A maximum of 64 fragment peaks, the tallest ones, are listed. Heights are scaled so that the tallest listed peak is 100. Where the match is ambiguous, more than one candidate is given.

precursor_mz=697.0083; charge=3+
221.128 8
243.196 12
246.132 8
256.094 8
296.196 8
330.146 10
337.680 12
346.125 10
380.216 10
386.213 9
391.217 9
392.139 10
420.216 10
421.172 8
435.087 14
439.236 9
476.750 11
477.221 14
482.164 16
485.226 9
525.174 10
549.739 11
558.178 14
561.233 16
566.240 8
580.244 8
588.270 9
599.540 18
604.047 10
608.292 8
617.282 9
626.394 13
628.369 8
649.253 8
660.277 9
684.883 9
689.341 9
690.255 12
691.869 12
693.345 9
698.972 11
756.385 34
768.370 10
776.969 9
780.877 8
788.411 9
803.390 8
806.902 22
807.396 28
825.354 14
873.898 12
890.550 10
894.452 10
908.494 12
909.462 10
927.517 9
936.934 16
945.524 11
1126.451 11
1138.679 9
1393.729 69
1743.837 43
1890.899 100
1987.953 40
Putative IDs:
1. TPFMTEDFLLDTEFARR [90%]
Elemental formula: C94H141N23O29S; Theoretical neutral mass: 2087.9986 Da; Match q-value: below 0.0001; Protein: Uronate isomerase (uxaC, Q8XAI7); Residues: 2-18; Species: Escherichia coli
Annotated peaks:
221.128 8 n/a
243.196 12 n/a
246.132 8 n/a
256.094 8 n/a
296.196 8 n/a
330.146 10 n/a
337.680 12 n/a
346.125 10 TED internal
380.216 10 n/a
386.213 9 n/a
391.217 9 n/a
392.139 10 n/a
420.216 10 n/a
421.172 8 n/a
435.087 14 n/a
439.236 9 n/a
476.750 11 n/a
477.221 14 b4
482.164 16 n/a
485.226 9 n/a
525.174 10 n/a
549.739 11 n/a
558.178 14 n/a
561.233 16 n/a
566.240 8 n/a
580.244 8 n/a
588.270 9 n/a
599.540 18 n/a
604.047 10 n/a
608.292 8 n/a
617.282 9 n/a
626.394 13 n/a
628.369 8 n/a
649.253 8 n/a
660.277 9 n/a
684.883 9 n/a
689.341 9 n/a
690.255 12 n/a
691.869 12 y11²⁺
693.345 9 n/a
698.972 11 n/a
756.385 34 y12²⁺
768.370 10 n/a
776.969 9 n/a
780.877 8 n/a
788.411 9 n/a
803.390 8 n/a
806.902 22 y13²⁺
807.396 28 y13²⁺ iso1
825.354 14 n/a
873.898 12 n/a
890.550 10 n/a
894.452 10 y7
908.494 12 n/a
909.462 10 n/a
927.517 9 n/a
936.934 16 y15-H2O²⁺
945.524 11 n/a
1126.451 11 n/a
1138.679 9 n/a
1393.729 69 n/a
1743.837 43 y14
1890.899 100 y15
1987.953 40 y16

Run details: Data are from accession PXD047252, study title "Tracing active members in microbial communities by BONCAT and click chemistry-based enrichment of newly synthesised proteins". The study covers Saccharomyces cerevisiae and Escherichia coli str. K-12 substr. W3110. The sample: extract: newly synthesised protein eluate (amino acid-blocked streptavidin beads). Protease for the digest: trypsin. MS/MS acquired on Bruker Daltonics timsTOF series.